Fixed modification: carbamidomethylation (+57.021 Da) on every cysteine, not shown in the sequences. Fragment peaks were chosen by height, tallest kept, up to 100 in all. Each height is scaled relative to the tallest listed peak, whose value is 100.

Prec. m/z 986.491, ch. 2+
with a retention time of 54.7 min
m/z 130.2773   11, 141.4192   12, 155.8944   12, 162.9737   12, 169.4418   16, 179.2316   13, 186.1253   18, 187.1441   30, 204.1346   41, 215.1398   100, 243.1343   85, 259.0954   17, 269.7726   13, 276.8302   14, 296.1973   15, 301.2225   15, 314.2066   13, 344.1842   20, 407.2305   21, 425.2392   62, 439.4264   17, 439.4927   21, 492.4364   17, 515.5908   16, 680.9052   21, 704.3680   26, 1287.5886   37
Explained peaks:
- y2 +GK, 204.1346
- y6, 704.3680
- y12, 1287.5886
- b2 +EL, 243.1343
- y2-H2O, 186.1253
- b4-H2O, 425.2392
- a2, 215.1398
- a3, 314.2066
- int. TLE, 344.1842
Leading candidate: ELVTLEGPNDAECIINGK (confidence 60%)

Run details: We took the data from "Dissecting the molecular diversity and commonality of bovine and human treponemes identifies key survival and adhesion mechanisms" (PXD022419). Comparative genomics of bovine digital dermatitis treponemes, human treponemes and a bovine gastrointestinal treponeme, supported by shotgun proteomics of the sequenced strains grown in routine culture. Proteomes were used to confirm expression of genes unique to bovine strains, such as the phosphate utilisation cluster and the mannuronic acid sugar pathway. Experimental condition: organism: Treponema pedis; material: cell pellet. The digesting enzyme was trypsin. The instrument used was Q Exactive.